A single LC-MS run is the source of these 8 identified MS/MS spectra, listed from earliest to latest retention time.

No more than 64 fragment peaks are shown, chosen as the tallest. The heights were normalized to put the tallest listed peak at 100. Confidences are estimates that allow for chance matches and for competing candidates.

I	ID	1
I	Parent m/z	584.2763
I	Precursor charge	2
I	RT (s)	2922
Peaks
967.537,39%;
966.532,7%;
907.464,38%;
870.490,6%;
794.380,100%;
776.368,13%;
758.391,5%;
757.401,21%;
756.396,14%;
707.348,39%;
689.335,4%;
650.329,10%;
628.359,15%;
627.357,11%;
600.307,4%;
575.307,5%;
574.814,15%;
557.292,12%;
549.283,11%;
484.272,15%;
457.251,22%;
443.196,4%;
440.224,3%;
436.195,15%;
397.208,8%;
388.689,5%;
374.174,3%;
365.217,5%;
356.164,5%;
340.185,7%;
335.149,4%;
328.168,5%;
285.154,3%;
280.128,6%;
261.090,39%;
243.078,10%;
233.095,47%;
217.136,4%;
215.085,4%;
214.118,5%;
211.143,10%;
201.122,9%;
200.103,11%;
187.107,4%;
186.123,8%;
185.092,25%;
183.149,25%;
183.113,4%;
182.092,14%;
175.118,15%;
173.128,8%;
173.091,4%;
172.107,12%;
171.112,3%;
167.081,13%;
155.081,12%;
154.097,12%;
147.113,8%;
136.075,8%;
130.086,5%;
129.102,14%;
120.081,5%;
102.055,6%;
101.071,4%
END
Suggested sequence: EMISGTLTC[Carbamidomethyl]R
ID confidence: almost certain, 99%
Neutral mass: 1166.538 Da
Residues whose order the peaks leave open: E1-M2
Assignments: y_7 794.380 | a_2 233.095 | b_2 261.090 | y_6 707.348 | y_8 907.464 | y_3 436.195 | y_1 175.118 | y_7-H2O 776.368 | y_4 549.283 | b_2-H2O 243.078 | y_5 650.329 | int. IS 201.122 | int. IS-CO 173.128 | a_1 102.055 | y_7-H2O^2 388.689 | b_3-H2O 356.164 | b_4-H2O 443.196 | y_2 335.149 | y_6-H2O 689.335 | int. IS-H2O 183.113 | b_3 374.174

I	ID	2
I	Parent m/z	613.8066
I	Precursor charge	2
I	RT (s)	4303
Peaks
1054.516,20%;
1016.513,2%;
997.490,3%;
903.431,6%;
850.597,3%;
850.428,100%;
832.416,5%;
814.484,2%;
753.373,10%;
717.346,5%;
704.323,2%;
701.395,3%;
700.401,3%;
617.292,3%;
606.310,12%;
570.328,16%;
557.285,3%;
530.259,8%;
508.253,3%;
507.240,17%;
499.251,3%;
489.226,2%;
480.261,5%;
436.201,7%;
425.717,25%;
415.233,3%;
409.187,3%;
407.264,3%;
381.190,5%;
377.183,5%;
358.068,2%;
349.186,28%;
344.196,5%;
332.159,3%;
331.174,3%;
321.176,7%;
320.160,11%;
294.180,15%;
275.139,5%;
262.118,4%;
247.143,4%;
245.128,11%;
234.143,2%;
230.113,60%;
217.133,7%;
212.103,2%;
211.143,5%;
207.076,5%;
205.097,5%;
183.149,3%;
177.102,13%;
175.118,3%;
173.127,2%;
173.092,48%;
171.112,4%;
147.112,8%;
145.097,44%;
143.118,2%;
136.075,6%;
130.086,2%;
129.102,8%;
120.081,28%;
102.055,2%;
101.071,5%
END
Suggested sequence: TAGFPFVADSSK
ID confidence: almost certain, 99%
Neutral mass: 1225.599 Da
Residues whose order the peaks leave open: T1-A2
Assignments: y_8 850.428 | b_3 230.113 | b_2 173.092 | a_2 145.097 | a_4 349.186 | immonium F 120.081 | y_8^2 425.717 | y_10 1054.516 | y_5 507.240 | int. GF-CO 177.102 | y_6 606.310 | int. FP 245.128 | y_7 753.373 | y_1-H2O 129.102 | y_1 147.112 | int. PFVAD 530.259 | y_3 321.176 | y_4 436.201 | int. FP-CO 217.133 | int. PFV 344.196 | y_8-H2O 832.416 | b_4 377.183 | int. GF 205.097 | int. VA 171.112 | int. FV 247.143 | y_9 997.490 | int. PFVADS 617.292 | int. PFVA 415.233 | y_9^2 499.251 | y_1-NH3 130.086 | y_5-H2O 489.226 | b_3-H2O 212.103 | int. VA-CO 143.118 | y_2 234.143

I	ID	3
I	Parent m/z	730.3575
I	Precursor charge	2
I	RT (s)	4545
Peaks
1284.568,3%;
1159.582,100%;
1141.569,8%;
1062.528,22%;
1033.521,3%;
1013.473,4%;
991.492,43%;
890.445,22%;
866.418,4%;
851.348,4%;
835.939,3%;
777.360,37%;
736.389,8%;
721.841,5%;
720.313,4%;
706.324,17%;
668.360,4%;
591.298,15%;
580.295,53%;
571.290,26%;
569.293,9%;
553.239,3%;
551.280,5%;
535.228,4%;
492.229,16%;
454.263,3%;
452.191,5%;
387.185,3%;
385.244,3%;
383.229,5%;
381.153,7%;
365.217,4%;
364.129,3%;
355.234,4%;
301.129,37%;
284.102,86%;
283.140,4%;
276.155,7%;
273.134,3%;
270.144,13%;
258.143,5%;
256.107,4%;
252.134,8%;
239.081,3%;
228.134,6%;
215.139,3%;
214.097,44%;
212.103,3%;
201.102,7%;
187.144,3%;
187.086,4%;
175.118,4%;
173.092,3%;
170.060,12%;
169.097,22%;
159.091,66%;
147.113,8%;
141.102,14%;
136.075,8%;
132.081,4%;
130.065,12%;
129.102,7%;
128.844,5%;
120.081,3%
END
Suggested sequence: WNPATLADVSEEK
ID confidence: almost certain, 99%
Neutral mass: 1458.700 Da
Residues whose order the peaks leave open: W1-N2, S10-E11
Assignments: y_11 1159.582 | b_2-NH3 284.102 | immonium W 159.091 | y_11^2 580.295 | y_9 991.492 | y_7 777.360 | b_2 301.129 | y_11-H2O^2 571.290 | y_10 1062.528 | y_8 890.445 | int. PA 169.097 | y_6 706.324 | y_4 492.229 | y_5 591.298 | int. PA-CO 141.102 | int. PAT 270.144 | int. PATLAD 569.293 | int. PAT-H2O 252.134 | y_11-H2O 1141.569 | y_1 147.113 | y_1-H2O 129.102 | y_2 276.155 | b_3-NH3 381.153 | y_2-H2O 258.143 | b_4-NH3 452.191 | precursor-NH3^2 721.841 | int. PATL 383.229 | int. NPA 283.140 | b_5-NH3 553.239 | a_2 273.134 | int. PATLA 454.263 | int. NP 212.103 | int. TL 215.139 | y_3-H2O 387.185 | int. AT 173.092 | int. TL-CO 187.144

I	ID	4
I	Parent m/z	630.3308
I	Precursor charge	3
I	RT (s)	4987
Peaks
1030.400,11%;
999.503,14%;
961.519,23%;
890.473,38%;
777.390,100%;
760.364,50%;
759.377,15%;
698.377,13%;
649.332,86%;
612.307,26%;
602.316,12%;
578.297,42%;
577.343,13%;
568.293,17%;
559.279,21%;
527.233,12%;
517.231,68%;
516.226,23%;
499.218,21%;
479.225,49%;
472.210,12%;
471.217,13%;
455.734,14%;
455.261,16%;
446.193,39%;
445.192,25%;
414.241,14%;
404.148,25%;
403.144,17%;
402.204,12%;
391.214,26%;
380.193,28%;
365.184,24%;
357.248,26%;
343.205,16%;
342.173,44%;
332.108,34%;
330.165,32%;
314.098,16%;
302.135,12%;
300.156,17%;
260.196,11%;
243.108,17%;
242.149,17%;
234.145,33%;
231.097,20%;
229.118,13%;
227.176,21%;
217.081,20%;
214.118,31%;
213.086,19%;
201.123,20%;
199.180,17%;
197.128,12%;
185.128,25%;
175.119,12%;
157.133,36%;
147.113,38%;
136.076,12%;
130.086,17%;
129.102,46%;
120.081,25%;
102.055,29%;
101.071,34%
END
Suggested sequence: VNQIGSVTEAIQAVNMSK
ID confidence: almost certain, 99%
Neutral mass: 1887.971 Da
Residues whose order the peaks leave open: V1-N2, G5-V7, T8-E9
Assignments: y_7 777.390 | y_6 649.332 | y_7-NH3 760.364 | y_4 479.225 | y_1-H2O 129.102 | b_3 342.173 | y_5 578.297 | y_1 147.113 | y_8 890.473 | int. AI-CO 157.133 | immonium Q 101.071 | y_2 234.145 | int. VTE 330.165 | b_2 214.118 | immonium E 102.055 | y_7-H2O^2 380.193 | int. AI 185.128 | y_3 365.184 | y_9 961.519 | int. VT 201.123 | int. TE 231.097 | int. TE-H2O 213.086 | y_1-NH3 130.086 | int. QI 242.149 | int. NQ 243.108 | b_4 455.261 | y_7-H2O 759.377 | b_10 999.503 | b_7 698.377 | int. TEA 302.135

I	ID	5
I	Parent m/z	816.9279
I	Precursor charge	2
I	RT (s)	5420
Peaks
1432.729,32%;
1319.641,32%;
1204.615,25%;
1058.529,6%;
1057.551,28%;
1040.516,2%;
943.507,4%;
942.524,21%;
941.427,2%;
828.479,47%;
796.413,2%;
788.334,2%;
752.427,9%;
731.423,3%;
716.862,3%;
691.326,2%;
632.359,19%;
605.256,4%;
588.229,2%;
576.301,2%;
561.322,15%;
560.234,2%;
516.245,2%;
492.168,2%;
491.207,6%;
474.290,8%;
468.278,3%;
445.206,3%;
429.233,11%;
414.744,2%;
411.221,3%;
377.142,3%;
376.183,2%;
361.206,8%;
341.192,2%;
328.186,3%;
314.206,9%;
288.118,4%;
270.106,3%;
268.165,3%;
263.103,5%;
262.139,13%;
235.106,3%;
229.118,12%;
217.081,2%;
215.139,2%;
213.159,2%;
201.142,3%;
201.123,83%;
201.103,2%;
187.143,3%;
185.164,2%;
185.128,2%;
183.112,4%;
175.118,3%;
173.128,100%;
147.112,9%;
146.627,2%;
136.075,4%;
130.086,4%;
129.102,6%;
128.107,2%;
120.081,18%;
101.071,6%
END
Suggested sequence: TVLDFDNPVASLVDK
ID confidence: almost certain, 99%
Neutral mass: 1631.841 Da
Residues whose order the peaks leave open: T1-V2
Assignments: a_2 173.128 | b_2 201.123 | y_8 828.479 | y_12 1319.641 | y_13 1432.729 | y_10 1057.551 | y_11 1204.615 | y_9 942.524 | y_6 632.359 | immonium F 120.081 | y_5 561.322 | y_2 262.139 | int. LD 229.118 | b_4 429.233 | y_1 147.112 | b_3 314.206 | y_3 361.206 | y_4 474.290 | y_1-H2O 129.102 | int. DF 263.103 | y_1-NH3 130.086 | b_2-H2O 183.112 | b_4-H2O 411.221 | int. PVASL 468.278 | y_7 731.423 | int. FDN 377.142 | int. DF-CO 235.106 | y_13^2 716.862 | int. PVA 268.165 | int. VLD 328.186 | int. LDF 376.183 | int. VL-CO 185.164 | b_5 576.301 | int. VL 213.159 | b_6 691.326 | int. DFDN 492.168 | y_10-NH3 1040.516 | y_8^2 414.744

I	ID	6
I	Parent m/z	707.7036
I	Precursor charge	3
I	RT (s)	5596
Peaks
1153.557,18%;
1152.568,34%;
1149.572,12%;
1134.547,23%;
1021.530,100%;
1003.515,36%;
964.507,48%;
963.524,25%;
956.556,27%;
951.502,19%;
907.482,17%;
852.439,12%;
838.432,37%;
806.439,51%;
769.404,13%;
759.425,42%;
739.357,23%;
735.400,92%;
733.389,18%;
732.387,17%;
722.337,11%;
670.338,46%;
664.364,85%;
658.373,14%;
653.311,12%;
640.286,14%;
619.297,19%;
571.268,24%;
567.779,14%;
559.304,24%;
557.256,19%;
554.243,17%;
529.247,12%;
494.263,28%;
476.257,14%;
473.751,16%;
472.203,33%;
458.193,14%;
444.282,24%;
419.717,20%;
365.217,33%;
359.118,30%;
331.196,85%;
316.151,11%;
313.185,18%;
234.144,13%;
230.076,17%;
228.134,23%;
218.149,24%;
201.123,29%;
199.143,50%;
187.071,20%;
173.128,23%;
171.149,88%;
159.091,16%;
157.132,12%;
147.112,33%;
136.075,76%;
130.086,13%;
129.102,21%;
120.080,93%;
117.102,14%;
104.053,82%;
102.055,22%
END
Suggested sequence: VVNDELVSLMGGTAAGIEFAK
ID confidence: almost certain, 99%
Neutral mass: 2120.089 Da
Residues whose order the peaks leave open: D4-E5, S8-L9, G16-I17
Assignments: y_11 1021.530 | immonium F 120.080 | y_7 735.400 | a_2 171.149 | y_6 664.364 | immonium M 104.053 | y_8 806.439 | b_2 199.143 | y_10 964.507 | b_6 670.338 | b_8-H2O 838.432 | y_11-H2O 1003.515 | y_12 1152.568 | int. NDEL 472.203 | y_3 365.217 | y_1 147.112 | int. NDE 359.118 | y_2-NH3 201.123 | y_4 494.263 | y_2 218.149 | y_12-H2O 1134.547 | immonium E 102.055 | y_1-H2O 129.102 | b_5 557.256 | b_9-H2O 951.502 | b_3 313.185 | y_9 907.482 | int. ND 230.076 | y_10-H2O^2 473.751 | y_12-H2O^2 567.779 | b_7 769.404 | y_1-NH3 130.086 | b_6-NH3 653.311

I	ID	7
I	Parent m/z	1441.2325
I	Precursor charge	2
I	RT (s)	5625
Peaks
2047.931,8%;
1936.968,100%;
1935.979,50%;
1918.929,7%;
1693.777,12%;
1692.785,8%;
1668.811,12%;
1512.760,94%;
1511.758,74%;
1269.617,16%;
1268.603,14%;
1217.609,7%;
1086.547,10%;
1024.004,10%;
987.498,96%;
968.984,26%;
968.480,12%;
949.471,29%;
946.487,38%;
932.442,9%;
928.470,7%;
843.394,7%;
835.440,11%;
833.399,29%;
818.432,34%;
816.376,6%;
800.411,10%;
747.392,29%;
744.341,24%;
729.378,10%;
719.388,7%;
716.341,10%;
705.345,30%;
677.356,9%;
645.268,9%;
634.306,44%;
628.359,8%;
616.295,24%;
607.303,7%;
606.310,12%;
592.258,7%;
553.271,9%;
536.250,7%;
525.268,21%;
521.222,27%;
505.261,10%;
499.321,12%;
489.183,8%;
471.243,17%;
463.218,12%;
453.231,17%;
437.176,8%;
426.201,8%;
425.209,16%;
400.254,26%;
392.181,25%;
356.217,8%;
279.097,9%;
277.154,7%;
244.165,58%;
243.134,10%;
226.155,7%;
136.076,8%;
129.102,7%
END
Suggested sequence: ELIDYLAQPGNGVPEQAVPMMEVGVPK
ID confidence: almost certain, 99%
Neutral mass: 2880.450 Da
Residues whose order the peaks leave open: E1-L2, P9-V13, P14-V18, P19-M21, G24-V25, P26-K27
Assignments: y_19 M+1 1936.968 | y_9 987.498 | y_14 M+1 1512.760 | y_14 1511.758 | y_2 244.165 | y_19 1935.979 | b_5 634.306 | b_8 946.487 | b_7 818.432 | b_6 747.392 | y_4 400.254 | y_19^2 M+1 968.984 | int. IDY 392.181 | b_5-H2O 616.295 | int. PEQAV 525.268 | b_4 471.243 | b_4-H2O 453.231 | a_5 606.310 | y_19^2 968.480 | int. DYLA 463.218 | y_5 499.321 | int. LIDY 505.261 | b_2 243.134 | b_6-H2O 729.378 | b_7-H2O 800.411 | y_20-NH3^2 1024.004 | int. PMMEVG 645.268 | int. DY 279.097 | b_3 356.217 | int. PMME 489.183 | immonium Y 136.076 | y_6 628.359 | int. PEQA 426.201 | y_19-NH3 1918.929 | b_8-H2O 928.470 | int. YL 277.154 | y_2-H2O 226.155 | y_1-H2O 129.102

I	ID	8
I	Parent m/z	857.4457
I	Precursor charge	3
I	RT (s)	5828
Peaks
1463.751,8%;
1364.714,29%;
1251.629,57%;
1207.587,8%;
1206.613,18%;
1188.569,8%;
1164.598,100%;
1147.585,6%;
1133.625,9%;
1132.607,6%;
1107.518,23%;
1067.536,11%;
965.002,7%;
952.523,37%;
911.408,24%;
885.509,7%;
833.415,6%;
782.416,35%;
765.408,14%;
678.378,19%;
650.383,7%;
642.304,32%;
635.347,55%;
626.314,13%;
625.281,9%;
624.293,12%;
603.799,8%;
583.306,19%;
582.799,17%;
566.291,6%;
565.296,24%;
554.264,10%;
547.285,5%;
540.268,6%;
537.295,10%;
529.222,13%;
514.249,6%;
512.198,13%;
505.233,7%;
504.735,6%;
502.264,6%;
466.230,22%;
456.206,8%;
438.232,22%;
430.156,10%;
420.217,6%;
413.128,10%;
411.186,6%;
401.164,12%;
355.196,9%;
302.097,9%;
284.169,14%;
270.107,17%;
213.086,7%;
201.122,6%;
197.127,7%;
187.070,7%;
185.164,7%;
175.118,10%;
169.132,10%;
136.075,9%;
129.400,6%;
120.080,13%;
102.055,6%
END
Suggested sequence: QDGEVLPDGPVVISPDGLFPSLYR
ID confidence: almost certain, 99%
Neutral mass: 2569.315 Da
Residues whose order the peaks leave open: Q1-E4, P7-G9, P10-V11, G17-L18, P20-Y23
Assignments: y_10 1164.598 | y_11 1251.629 | y_5 635.347 | y_8 952.523 | y_6 782.416 | b_6 642.304 | y_12 1364.714 | b_9 911.408 | int. PDGPVV 565.296 | b_11 1107.518 | int. PDGPV 466.230 | y_10^2 M+1 583.306 | int. PDG 270.107 | y_10^2 582.799 | y_11^2 626.314 | immonium F 120.080 | b_5 529.222 | b_5-NH3 512.198 | b_6-H2O 624.293 | int. DGEV 401.164 | y_9 1067.536 | int. PV-CO 169.132 | b_4-NH3 413.128 | y_1 175.118 | b_4 430.156 | int. DGE 302.097 | b_6-NH3 625.281 | immonium Y 136.075 | b_12-H2O 1188.569 | int. PV 197.127 | int. GE 187.070 | y_18^2 965.002 | int. PD 213.086 | immonium E 102.055 | y_10-NH3 1147.585 | int. IS 201.122

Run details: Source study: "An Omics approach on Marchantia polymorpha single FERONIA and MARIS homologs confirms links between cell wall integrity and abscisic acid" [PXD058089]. Organism(s): Marchantia polymorpha. The sample: run type: fraction series; material: thallus with rhizoids; pooled conditions: Tak-1, Tak-2, Mpfer-1, Mpmri-1; extract: strong cation exchange fractionation; fraction: SCX fraction 5. Enzymatic digestion was performed using trypsin. These are HCD spectra acquired on Q Exactive Plus.